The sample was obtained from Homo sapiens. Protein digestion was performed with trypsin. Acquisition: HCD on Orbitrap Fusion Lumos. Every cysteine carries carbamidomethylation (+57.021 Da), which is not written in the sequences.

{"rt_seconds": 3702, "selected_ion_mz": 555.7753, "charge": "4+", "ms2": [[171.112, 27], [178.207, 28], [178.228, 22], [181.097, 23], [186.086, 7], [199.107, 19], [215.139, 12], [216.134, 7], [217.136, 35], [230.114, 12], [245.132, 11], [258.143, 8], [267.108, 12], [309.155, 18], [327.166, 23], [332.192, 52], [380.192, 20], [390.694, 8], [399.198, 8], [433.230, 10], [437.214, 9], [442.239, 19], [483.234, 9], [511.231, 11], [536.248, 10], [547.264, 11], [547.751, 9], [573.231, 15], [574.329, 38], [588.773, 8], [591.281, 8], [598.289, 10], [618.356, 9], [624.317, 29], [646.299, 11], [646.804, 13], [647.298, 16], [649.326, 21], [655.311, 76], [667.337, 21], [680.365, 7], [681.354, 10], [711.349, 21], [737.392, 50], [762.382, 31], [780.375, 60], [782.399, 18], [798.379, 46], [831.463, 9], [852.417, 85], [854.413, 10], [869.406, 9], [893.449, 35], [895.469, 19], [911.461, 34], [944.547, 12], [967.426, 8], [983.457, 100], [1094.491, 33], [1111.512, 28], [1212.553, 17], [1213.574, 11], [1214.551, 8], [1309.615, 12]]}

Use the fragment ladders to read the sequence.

Precursor m/z 555.7753, charge 4+, neutral mass 2219.072 Da.

y ions in order from the C-terminus, measured from water plus a proton (19.018):
y? 332.192: +313.174 = an unread stretch
y? 574.329: +242.137 = possibly E + L/I, or K + N
y? 737.392: +163.063 = Y
y? 852.417: +115.025 = D
y? 983.457: +131.040 = M
y? 1111.512: +128.055 = Q
y? 1212.553: +101.041 = T
y? 1309.615: +97.062 = P
MH+ - last y ion: 910.46 = an unread stretch

b fragments, read from the N-terminus, starting with one proton (1.007):
b2 245.132: +244.125 = possibly F + P, or L/I + M
b4 511.231: +266.099 = possibly E + H
b5 624.317: +113.086 = L/I
b6 711.349: +87.032 = S
b7 798.379: +87.030 = S
b8 911.461: +113.082 = L/I

The steps fix [244.125 Da][266.099 Da]LSSLPTQMDY[242.137 Da][313.174 Da], where a mass stands for residues that they leave open. L is written for L/I.

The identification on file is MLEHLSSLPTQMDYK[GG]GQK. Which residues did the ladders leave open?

ML accounts for the 244.125 gap (calc. 244.125).
EH accounts for the 266.099 gap (calc. 266.102).
K[GG] accounts for the 242.137 gap (calc. 242.138).
GQK accounts for the 313.174 gap (calc. 313.175).
Total: 2219.071 Da calculated, 2219.072 Da from the precursor.

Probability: 0.99
Assignments:
* 171.112 = int PT-CO
* 181.097 = int PT-H2O
* 186.086 = int GQ
* 199.107 = int PT
* 217.136 = a2
* 230.114 = int TQ
* 245.132 = b2
* 258.143 = y2-NH3
* 267.108 = int EH
* 309.155 = int PTQ-H2O
* 327.166 = int PTQ
* 332.192 = y3
* 380.192 = int LEH
* 437.214 = y10 3+
* 483.234 = a4
* 511.231 = b4
* 547.751 = y8-NH3 2+
* 573.231 = int PTQMD
* 574.329 = y4
* 624.317 = b5
* 646.804 = y10-NH3 2+
* 655.311 = y10 2+
* 711.349 = b6
* 737.392 = y5
* 780.375 = b7-H2O
* 798.379 = b7
* 852.417 = y6
* 893.449 = b8-H2O
* 911.461 = b8
* 983.457 = y7
* 1094.491 = y8-NH3
* 1111.512 = y8
* 1212.553 = y9
* 1309.615 = y10